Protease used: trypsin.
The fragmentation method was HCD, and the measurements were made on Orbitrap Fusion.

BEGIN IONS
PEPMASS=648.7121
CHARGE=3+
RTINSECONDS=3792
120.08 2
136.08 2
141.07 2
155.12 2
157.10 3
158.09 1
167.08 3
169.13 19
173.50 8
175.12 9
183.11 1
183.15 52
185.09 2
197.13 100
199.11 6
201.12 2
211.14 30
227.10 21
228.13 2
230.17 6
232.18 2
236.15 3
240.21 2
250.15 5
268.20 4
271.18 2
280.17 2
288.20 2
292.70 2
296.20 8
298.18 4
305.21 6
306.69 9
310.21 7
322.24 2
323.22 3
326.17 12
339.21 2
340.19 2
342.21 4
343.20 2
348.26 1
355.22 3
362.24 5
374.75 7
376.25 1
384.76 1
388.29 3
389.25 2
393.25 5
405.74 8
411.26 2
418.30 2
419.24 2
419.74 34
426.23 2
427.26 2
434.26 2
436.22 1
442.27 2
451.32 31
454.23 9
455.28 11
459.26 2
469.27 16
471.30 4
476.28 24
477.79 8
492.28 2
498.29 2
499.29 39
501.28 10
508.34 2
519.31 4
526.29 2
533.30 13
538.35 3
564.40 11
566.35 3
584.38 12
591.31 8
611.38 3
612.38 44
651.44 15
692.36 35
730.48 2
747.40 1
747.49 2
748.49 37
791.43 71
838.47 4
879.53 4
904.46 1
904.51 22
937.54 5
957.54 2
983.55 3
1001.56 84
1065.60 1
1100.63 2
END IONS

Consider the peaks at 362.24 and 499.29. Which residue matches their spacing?
The observed gap, 137.05, agrees with the residue mass of histidine (H), 137.06.

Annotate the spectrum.
* 451.32 = y1 +K(tmtpro)
* 564.40 = y2 +L
* 651.44 = y3 +S
* 748.49 = y4 +P
* 374.75 = y4^2+
* 879.53 = y5 +M
* 362.24 = b1 +(tmtpro)-G
* 499.29 = b2 +H
* 250.15 = b2^2+
* 612.38 = b3 +L
* 306.69 = b3^2+
* 355.22 = b4^2+ +P
* 838.47 = b5 +E
* 419.74 = b5^2+
* 937.54 = b6 +V
* 469.27 = b6^2+
* 1065.60 = b7 +Q
* 533.30 = b7^2+
* 730.48 = y4-H2O
* 471.30 = a2
* 584.38 = a3
* 280.17 = internal PSL-H2O
* 298.18 = internal PSL
* 326.17 = internal PEV
* 340.19 = internal LPE
* 454.23 = internal PEVQ
* 305.21 = tag ion

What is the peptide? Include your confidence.
(tmtpro)-GHLPEVQMPSLK(tmtpro)
P(correct): 99%

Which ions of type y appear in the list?
y1, y2, y3, y4 and y5.